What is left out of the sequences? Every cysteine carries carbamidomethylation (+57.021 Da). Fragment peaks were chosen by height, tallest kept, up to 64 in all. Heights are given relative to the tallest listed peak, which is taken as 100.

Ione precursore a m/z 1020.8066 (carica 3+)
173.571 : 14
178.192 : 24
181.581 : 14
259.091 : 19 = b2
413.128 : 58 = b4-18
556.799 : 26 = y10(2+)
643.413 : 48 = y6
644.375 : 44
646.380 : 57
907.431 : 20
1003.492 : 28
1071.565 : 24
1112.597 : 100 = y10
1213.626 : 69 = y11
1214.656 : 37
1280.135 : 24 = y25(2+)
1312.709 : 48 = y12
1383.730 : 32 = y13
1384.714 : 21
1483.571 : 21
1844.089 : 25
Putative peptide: EEGDASEDSPLSSASSQAVTPDEQPTLGKK
Conf.: possible, 60%
Next best: none of these [possible, 40%]

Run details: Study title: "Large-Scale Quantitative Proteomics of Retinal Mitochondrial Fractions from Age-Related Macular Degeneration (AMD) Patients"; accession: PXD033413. The sample was sourced from Homo sapiens. Proteins were cut into peptides with trypsin. MS used: Orbitrap Fusion Lumos.